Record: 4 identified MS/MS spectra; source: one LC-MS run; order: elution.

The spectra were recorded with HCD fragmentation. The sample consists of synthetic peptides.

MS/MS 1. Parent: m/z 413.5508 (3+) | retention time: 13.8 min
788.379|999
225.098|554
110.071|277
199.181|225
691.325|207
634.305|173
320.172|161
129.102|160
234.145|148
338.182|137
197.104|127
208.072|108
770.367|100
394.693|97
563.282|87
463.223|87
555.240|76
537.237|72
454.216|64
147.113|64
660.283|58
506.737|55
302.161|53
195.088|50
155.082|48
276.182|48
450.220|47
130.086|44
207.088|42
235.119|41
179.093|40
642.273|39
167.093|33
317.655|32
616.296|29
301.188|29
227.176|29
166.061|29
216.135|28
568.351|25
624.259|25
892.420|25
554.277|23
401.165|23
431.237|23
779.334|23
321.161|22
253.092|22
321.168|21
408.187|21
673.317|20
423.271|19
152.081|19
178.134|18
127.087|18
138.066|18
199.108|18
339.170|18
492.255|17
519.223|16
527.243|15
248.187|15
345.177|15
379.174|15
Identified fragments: 147.113 = y1 +K, 234.145 = y2 +S, 450.220 = y4 +SE, 634.305 = y6 +PS, 317.655 = y6^2+, 691.325 = y7 +G, 788.379 = y8 +P, 394.693 = y8^2+, 463.223 = y9^2+ +H, 506.737 = y10^2+ +S, 563.282 = y11^2+ +I, 227.176 = b2 +II, 129.102 = y1-H2O, 130.086 = y1-NH3, 216.135 = y2-H2O, 345.177 = y3-H2O, 616.296 = y6-H2O, 673.317 = y7-H2O, 770.367 = y8-H2O, 454.216 = y9-H2O^2+, 554.277 = y11-H2O^2+, 199.181 = a2, 127.087 = PG-CO internal, 155.082 = PG internal, 197.104 = SH-CO internal, 207.088 = SH-H2O internal, 225.098 = SH internal, 235.119 = HP internal, 320.172 = ISH-H2O internal, 338.182 = ISH internal, 379.174 = SHPG internal, 401.165 = PSSE internal, 555.240 = PGPSSE internal, 110.071 = H immonium
Proposed sequence: IISHPGPSSESK [99%]
PTMs: none; Error: +0.2 ppm; Backbone bonds with an ion: 9 of 11; Stretches of unproven order: P7-S8, S9-E10

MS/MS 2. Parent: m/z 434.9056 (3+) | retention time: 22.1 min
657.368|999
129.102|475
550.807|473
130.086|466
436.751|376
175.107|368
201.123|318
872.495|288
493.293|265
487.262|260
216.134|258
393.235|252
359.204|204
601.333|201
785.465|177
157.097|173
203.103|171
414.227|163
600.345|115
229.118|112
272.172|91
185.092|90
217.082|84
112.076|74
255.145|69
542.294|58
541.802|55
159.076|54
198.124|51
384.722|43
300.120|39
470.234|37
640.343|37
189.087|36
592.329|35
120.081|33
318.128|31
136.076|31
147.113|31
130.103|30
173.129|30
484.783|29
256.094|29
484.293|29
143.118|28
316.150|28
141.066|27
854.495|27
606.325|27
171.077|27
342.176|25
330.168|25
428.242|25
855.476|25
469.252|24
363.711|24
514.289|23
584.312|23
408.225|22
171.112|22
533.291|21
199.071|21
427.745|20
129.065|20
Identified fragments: 272.172 = y2 +PR, 359.204 = y3 +S, 487.262 = y4 +Q, 600.345 = y5 +L, 657.368 = y6 +G, 785.465 = y7 +K, 393.235 = y7^2+, 872.495 = y8 +S, 436.751 = y8^2+, 493.293 = y9^2+ +L, 550.807 = y10^2+ +D, 601.333 = y11^2+ +T, 203.103 = b2 +TT, 318.128 = b3 +D, 255.145 = y2-NH3, 342.176 = y3-NH3, 469.252 = y4-H2O, 470.234 = y4-NH3, 640.343 = y6-NH3, 384.722 = y7-NH3^2+, 855.476 = y8-NH3, 427.745 = y8-H2O^2+, 428.242 = y8-NH3^2+, 484.293 = y9-H2O^2+, 484.783 = y9-NH3^2+, 541.802 = y10-H2O^2+, 542.294 = y10-NH3^2+, 592.329 = y11-H2O^2+, 185.092 = b2-H2O, 300.120 = b3-H2O, 175.107 = a2, 143.118 = GL-CO internal, 171.112 = GL internal, 173.129 = LS-CO internal, 189.087 = TD-CO internal, 198.124 = SK-H2O internal, 199.071 = TD-H2O internal, 201.123 = LS internal, 216.134 = SK internal, 217.082 = TD internal, 229.118 = DL internal, 316.150 = DLS internal, 330.168 = TDL internal
Proposed sequence: TTDLSKGLQSPR [99%]
PTMs: none; Error: +0.8 ppm; Backbone bonds with an ion: 10 of 11; Stretches of unproven order: P11-R12

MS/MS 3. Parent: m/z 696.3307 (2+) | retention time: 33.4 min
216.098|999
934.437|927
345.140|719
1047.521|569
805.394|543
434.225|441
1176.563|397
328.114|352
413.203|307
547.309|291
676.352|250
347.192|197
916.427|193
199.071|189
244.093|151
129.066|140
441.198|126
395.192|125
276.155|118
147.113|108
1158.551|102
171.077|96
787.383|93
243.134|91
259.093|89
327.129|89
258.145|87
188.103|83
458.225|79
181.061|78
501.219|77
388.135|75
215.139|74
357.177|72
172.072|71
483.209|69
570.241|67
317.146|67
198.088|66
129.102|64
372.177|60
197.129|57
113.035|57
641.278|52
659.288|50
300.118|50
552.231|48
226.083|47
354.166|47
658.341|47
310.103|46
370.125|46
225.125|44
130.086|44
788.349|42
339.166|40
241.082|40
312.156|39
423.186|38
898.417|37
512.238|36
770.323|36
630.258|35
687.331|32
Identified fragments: 147.113 = y1 +K, 276.155 = y2 +E, 347.192 = y3 +A, 434.225 = y4 +S, 547.309 = y5 +L, 676.352 = y6 +E, 805.394 = y7 +E, 934.437 = y8 +E, 1047.521 = y9 +L, 1176.563 = y10 +E, 216.098 = b2 +TN, 345.140 = b3 +E, 458.225 = b4 +L, 129.102 = y1-H2O, 130.086 = y1-NH3, 258.145 = y2-H2O, 658.341 = y6-H2O, 787.383 = y7-H2O, 916.427 = y8-H2O, 1158.551 = y10-H2O, 198.088 = b2-H2O, 199.071 = b2-NH3, 327.129 = b3-H2O, 328.114 = b3-NH3, 441.198 = b4-NH3, 570.241 = b5-NH3, 188.103 = a2, 317.146 = a3, 687.331 = precursor-H2O^2+, 215.139 = EL-CO internal, 225.125 = EL-H2O internal, 226.083 = NE-H2O internal, 241.082 = EE-H2O internal, 243.134 = EL internal, 244.093 = NE internal, 259.093 = EE internal, 339.166 = NEL-H2O internal, 354.166 = ELE-H2O internal, 357.177 = NEL internal, 370.125 = EEE-H2O internal, 372.177 = ELE internal, 388.135 = EEE internal, 501.219 = ELEE internal
Proposed sequence: TNELEEELSAEK [99%]
PTMs: none; Error: +0.3 ppm; Backbone bonds with an ion: 10 of 11; Stretches of unproven order: T1-N2

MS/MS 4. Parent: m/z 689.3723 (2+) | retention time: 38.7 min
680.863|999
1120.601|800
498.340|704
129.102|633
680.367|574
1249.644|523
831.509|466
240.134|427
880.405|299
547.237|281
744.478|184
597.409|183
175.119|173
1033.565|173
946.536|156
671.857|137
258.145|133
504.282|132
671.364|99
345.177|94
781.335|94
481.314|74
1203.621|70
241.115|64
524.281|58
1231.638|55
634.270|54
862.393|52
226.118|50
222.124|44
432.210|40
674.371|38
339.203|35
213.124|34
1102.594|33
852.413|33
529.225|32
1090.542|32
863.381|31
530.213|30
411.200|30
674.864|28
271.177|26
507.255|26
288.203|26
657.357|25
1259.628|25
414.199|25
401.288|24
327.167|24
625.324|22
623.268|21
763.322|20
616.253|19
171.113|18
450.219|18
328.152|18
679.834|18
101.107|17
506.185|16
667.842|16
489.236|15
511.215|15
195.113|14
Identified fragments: 175.119 = y1 +R, 288.203 = y2 +L, 401.288 = y3 +L, 498.340 = y4 +P, 597.409 = y5 +V, 744.478 = y6 +F, 831.509 = y7 +S, 946.536 = y8 +D, 1033.565 = y9 +S, 1120.601 = y10 +S, 1249.644 = y11 +E, 625.324 = y11^2+, 258.145 = b2 +KE, 345.177 = b3 +S, 432.210 = b4 +S, 547.237 = b5 +D, 634.270 = b6 +S, 781.335 = b7 +F, 880.405 = b8 +V, 489.236 = b9^2+ +P, 1090.542 = b10 +L, 1203.621 = b11 +L, 271.177 = y2-NH3, 481.314 = y4-NH3, 1102.594 = y10-H2O, 1231.638 = y11-H2O, 240.134 = b2-H2O, 241.115 = b2-NH3, 327.167 = b3-H2O, 328.152 = b3-NH3, 414.199 = b4-H2O, 529.225 = b5-H2O, 530.213 = b5-NH3, 616.253 = b6-H2O, 763.322 = b7-H2O, 862.393 = b8-H2O, 863.381 = b8-NH3, 101.107 = a1, 852.413 = a8, 680.367 = precursor-H2O^2+, 680.863 = precursor-NH3^2+
Proposed sequence: KESSDSFVPLLR [99%]
PTMs: none; Error: +0.0 ppm; Backbone bonds with an ion: 11 of 11; Stretches of unproven order: none